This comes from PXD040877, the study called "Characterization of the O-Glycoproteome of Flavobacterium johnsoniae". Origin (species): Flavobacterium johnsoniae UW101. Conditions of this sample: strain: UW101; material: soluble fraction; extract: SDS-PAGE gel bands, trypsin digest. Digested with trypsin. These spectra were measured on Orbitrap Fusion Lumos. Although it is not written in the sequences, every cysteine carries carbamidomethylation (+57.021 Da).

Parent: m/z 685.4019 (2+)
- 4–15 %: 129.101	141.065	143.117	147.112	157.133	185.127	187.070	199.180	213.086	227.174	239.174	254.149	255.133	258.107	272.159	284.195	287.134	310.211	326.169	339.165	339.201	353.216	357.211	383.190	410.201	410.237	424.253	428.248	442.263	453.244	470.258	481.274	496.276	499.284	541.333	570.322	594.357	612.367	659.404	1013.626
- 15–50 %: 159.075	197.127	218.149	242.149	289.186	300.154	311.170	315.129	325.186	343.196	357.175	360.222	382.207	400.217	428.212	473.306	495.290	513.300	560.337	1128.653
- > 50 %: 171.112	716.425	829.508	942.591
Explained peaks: 147.112 is y1 +K | 218.149 is y2 +A | 289.186 is y3 +A | 360.222 is y4 +A | 473.306 is y5 +L | 560.337 is y6 +S | 659.404 is y7 +V | 716.425 is y8 +G | 829.508 is y9 +L | 942.591 is y10 +I | 1013.626 is y11 +A | 1128.653 is y12 +N(+0.98) | 171.112 is b2 +LG | 242.149 is b3 +A | 357.175 is b4 +N(+0.98) | 428.212 is b5 +A | 129.101 is y1-H2O | 272.159 is y3-NH3 | 343.196 is y4-NH3 | 339.165 is b4-H2O | 410.201 is b5-H2O | 143.117 is a2 | 400.217 is a5 | 157.133 is internal AI-CO | 159.075 is internal AN(+0.98)-CO | 185.127 is internal AI | 187.070 is internal AN(+0.98) | 199.180 is internal IL-CO | 227.174 is internal IL | 258.107 is internal AN(+0.98)A | 284.195 is internal ILG | 300.154 is internal N(+0.98)AI | 315.129 is internal GAN(+0.98)A | 357.211 is internal LGVS
Call: LGAN(+0.98)AILGVSLAAAK
Match probability: 0.99
Alternative assignments: -
Modifications: deamidation on N4; Chemical formula: C61H108N16O19; Mass error: -6.1 ppm; Intensity explained: 71%; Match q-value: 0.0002; Observed mass: 1368.789 Da